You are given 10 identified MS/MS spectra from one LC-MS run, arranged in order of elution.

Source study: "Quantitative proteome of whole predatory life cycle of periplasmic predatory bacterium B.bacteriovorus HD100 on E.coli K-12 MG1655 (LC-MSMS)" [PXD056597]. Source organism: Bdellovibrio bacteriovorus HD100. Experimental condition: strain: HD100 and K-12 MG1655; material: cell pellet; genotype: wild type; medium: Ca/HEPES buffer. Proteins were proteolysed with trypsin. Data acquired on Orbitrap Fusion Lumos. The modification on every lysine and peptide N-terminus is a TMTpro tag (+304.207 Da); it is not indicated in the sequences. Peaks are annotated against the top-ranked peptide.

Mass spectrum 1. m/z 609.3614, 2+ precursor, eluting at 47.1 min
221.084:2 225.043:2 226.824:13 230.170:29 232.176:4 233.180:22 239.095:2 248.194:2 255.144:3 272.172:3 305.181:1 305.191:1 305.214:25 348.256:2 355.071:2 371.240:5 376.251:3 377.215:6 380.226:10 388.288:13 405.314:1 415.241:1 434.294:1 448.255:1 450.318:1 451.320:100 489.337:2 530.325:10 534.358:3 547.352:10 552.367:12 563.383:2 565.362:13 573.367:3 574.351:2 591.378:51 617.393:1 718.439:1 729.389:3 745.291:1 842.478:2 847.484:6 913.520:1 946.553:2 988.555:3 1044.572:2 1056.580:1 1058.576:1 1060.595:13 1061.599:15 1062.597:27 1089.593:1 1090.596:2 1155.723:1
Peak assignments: 255.144 (y2-17); 272.172 (y2); 305.214 (whole tag); 348.256 (a1); 371.240 (y3); 376.251 (b1); 489.337 (b2); 617.393 (b4); 718.439 (b5); 729.389 (y7); 842.478 (y8); 847.484 (b6); 946.553 (b7)
Best match: AIGATEVPR (90%)

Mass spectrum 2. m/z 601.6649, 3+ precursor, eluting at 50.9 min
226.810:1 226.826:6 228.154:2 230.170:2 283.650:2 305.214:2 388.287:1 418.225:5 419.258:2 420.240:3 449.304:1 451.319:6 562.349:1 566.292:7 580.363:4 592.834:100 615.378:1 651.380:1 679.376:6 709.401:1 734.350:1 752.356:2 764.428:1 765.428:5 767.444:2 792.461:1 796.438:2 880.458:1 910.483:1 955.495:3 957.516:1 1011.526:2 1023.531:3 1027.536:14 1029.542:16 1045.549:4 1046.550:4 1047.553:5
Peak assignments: 305.214 (whole tag); 419.258 (b2); 451.319 (y1); 562.349 (y2-18); 566.292 (b3); 580.363 (y2); 615.378 (b4-64); 651.380 (a4); 679.376 (b4); 709.401 (y3); 792.461 (b5); 796.438 (y4); 910.483 (y5); 1011.526 (y6)
Best match: GGM(ox)ILTNSEEK (90%)

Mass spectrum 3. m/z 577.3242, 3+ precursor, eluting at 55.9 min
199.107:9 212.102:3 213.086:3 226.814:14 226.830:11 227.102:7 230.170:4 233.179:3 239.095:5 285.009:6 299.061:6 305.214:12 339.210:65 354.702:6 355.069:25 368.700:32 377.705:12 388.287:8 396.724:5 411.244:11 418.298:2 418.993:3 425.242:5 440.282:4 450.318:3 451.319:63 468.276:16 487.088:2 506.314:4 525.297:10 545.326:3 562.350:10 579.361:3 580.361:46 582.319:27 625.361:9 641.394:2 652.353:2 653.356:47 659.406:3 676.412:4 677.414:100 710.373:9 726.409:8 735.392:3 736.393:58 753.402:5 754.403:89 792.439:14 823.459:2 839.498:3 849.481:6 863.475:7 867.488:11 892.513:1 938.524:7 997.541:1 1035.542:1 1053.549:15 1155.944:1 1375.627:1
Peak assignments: 199.107 (internal-PE-28); 213.086 (internal-DP); 227.102 (internal-PE); 305.214 (whole tag); 339.210 (y3^2); 396.724 (y4^2); 440.282 (a1); 451.319 (y1); 468.276 (b1); 525.297 (b2); 562.350 (y2-18); 580.361 (y2); 582.319 (b3); 625.361 (a4); 653.356 (b4); 659.406 (y3-18); 677.414 (y3); 726.409 (a5); 736.393 (b5-18); 754.403 (b5); 792.439 (y4); 839.498 (a6); 849.481 (b6-18); 863.475 (y5); 867.488 (b6); 938.524 (b7); 1035.542 (b8-18); 1053.549 (b8)
Best match: YGGATLADPEK (99%)

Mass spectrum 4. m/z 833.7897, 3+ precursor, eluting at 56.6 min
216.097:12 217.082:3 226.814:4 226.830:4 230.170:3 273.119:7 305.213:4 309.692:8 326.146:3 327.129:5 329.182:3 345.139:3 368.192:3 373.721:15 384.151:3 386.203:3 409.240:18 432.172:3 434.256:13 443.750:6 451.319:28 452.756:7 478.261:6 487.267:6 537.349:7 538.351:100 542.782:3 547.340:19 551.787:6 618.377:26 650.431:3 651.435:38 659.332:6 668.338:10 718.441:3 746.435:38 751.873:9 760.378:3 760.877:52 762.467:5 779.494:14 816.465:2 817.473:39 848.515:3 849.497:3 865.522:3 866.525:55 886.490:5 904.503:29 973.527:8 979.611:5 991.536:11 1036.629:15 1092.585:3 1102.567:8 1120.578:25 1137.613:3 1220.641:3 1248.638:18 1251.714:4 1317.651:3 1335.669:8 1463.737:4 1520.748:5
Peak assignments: 216.097 (internal-QS); 217.082 (internal-SE); 273.119 (internal-SQG); 305.213 (whole tag); 327.129 (internal-SEQ-18); 329.182 (internal-ISQ); 345.139 (internal-SEQ); 386.203 (internal-SQGI); 432.172 (internal-SSEQ); 434.256 (b1); 451.319 (y1); 538.351 (y2); 547.340 (b2); 618.377 (b3); 651.435 (y3); 718.441 (a4); 746.435 (b4); 762.467 (y4-17); 779.494 (y4); 817.473 (b5); 848.515 (y5-18); 849.497 (y5-17); 866.525 (y5); 886.490 (b6-18); 904.503 (b6); 973.527 (b7-18); 979.611 (y6); 991.536 (b7); 1036.629 (y7); 1092.585 (a8); 1102.567 (b8-18); 1120.578 (b8); 1220.641 (a9); 1248.638 (b9); 1251.714 (y9); 1317.651 (b10-18); 1335.669 (b10); 1463.737 (b11); 1520.748 (b12)
Best match: EIAQASSEQSQGISQISK (99%)

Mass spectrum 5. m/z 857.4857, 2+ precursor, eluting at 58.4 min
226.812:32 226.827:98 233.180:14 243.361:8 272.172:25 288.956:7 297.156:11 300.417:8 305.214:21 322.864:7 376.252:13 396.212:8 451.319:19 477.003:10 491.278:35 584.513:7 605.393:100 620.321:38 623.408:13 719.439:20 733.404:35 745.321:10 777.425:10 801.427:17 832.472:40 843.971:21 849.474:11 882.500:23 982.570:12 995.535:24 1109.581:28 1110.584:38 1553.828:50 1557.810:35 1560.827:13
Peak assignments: 305.214 (whole tag); 376.252 (b1); 451.319 (y1); 491.278 (b2); 605.393 (y3); 620.321 (b3); 719.439 (y4); 733.404 (b4); 832.472 (b5); 882.500 (y5); 995.535 (b6); 1109.581 (b7); 1110.584 (b7+i)
Best match: ADEIVYNPGK (99%)

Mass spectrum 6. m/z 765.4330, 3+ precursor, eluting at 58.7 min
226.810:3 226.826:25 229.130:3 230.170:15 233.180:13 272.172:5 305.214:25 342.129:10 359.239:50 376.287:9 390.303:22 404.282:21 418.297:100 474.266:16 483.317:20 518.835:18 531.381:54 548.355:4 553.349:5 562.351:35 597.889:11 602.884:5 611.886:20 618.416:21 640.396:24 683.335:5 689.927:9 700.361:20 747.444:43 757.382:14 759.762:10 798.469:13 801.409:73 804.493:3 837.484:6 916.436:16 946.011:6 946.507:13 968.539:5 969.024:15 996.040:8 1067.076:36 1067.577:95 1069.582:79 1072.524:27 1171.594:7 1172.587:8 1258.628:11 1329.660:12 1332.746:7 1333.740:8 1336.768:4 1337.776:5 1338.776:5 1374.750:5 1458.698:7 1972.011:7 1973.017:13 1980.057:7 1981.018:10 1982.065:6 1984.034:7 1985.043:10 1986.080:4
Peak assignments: 229.130 (y2-17); 305.214 (whole tag); 342.129 (internal-PED); 359.239 (y3); 376.287 (a1); 404.282 (b1); 474.266 (y4); 483.317 (b3^2); 518.835 (b4^2); 553.349 (b5-18^2); 562.351 (b5^2); 602.884 (b6-18^2); 611.886 (b6^2); 640.396 (b7^2); 683.335 (y6-17); 689.927 (b8^2); 700.361 (y6); 747.444 (b9^2); 759.762 (precursor-17^3); 801.409 (y7); 837.484 (b11-18^2); 916.436 (y8); 946.011 (y15^2); 1072.524 (y10); 1171.594 (y11); 1172.587 (y11+i); 1258.628 (y12); 1329.660 (y13); 1458.698 (y14)
Best match: VKEASVGVDTPEDLAR (99%)

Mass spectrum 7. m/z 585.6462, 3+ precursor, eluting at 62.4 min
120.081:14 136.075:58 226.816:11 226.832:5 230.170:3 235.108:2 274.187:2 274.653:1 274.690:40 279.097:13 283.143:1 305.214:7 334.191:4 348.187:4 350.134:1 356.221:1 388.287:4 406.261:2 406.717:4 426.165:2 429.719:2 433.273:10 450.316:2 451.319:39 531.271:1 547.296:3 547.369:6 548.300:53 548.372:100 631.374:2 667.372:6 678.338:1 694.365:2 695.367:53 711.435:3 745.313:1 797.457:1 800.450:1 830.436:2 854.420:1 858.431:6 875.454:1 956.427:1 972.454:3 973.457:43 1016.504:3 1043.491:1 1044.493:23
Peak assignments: 120.081 (imm. F); 136.075 (imm. Y); 235.108 (internal-AY); 274.690 (y2^2); 279.097 (internal-YD); 305.214 (whole tag); 350.134 (internal-YDA); 356.221 (y3^2); 426.165 (internal-DFY); 433.273 (b1); 451.319 (y1); 531.271 (b2-17); 548.300 (b2); 548.372 (y2); 667.372 (a3); 678.338 (b3-17); 695.367 (b3); 711.435 (y3); 830.436 (a4); 858.431 (b4); 956.427 (b5-17); 973.457 (b5); 1016.504 (a6); 1044.493 (b6)
Best match: QDFYDAYPK (99%)

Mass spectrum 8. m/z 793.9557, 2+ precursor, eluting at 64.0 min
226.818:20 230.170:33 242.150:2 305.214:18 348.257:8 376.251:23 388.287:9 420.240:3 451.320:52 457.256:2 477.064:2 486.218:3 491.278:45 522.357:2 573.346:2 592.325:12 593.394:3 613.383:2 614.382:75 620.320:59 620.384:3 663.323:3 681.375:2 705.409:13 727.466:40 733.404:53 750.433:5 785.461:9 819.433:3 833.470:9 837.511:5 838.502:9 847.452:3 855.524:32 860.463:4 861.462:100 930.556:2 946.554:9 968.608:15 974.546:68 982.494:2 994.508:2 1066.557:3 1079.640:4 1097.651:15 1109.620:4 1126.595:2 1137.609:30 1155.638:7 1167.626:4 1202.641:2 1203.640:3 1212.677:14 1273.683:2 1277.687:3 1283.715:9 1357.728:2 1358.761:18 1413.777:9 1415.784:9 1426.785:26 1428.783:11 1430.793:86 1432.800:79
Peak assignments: 305.214 (whole tag); 451.320 (y1); 522.357 (y2); 593.394 (y3); 663.323 (b3); 847.452 (b5); 994.508 (b6); 1137.609 (y8-17)
Best match: QDDALFAAK (90%)

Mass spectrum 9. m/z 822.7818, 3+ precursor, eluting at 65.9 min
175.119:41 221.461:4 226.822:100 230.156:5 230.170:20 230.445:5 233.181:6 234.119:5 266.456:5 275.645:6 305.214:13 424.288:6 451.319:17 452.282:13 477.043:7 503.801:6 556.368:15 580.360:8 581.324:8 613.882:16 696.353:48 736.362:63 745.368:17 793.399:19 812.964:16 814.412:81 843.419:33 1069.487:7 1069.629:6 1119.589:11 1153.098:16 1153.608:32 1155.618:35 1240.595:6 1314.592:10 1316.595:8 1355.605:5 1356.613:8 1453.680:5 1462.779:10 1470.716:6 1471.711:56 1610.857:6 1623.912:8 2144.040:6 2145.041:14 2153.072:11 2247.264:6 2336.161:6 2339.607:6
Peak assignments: 305.214 (whole tag); 424.288 (a1); 451.319 (y1); 452.282 (b1); 556.368 (y4^2); 580.360 (y2); 581.324 (b2); 613.882 (y5^2); 696.353 (b3); 843.419 (b4); 1355.605 (b9); 1356.613 (b9+i); 1623.912 (y9)
Best match: FEDFPGQDDVKEK (99%)

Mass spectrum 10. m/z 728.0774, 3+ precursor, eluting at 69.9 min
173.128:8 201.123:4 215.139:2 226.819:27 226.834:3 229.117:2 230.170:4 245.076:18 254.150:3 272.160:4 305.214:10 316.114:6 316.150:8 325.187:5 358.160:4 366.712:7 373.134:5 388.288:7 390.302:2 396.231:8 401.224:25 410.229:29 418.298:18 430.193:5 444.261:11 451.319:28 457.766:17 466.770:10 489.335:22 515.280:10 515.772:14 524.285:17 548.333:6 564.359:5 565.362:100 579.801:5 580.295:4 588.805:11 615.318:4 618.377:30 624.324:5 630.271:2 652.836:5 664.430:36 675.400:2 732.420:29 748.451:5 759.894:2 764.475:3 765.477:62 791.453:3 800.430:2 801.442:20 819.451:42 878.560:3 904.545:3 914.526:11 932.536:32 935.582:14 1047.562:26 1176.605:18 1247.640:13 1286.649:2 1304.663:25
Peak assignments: 173.128 (internal-SL-28); 201.123 (internal-SL); 215.139 (internal-IT); 229.117 (internal-LD); 245.076 (internal-DE); 254.150 (internal-GIT-18); 272.160 (internal-GIT); 305.214 (whole tag); 316.114 (internal-DEA); 316.150 (internal-SLD); 358.160 (internal-LDE); 373.134 (internal-DEAG); 390.302 (a1); 418.298 (b1); 430.193 (internal-NSLD); 451.319 (y1); 489.335 (b2); 548.333 (y2-17); 565.362 (y2); 618.377 (b3); 664.430 (y3); 732.420 (b4); 748.451 (y4-17); 765.477 (y4); 791.453 (a5); 801.442 (b5-18); 819.451 (b5); 878.560 (y5); 904.545 (a6); 914.526 (b6-18); 932.536 (b6); 935.582 (y6); 1047.562 (b7); 1176.605 (b8); 1247.640 (b9); 1286.649 (b10-18); 1304.663 (b10)
Best match: LAENSLDEAGITVNK (99%)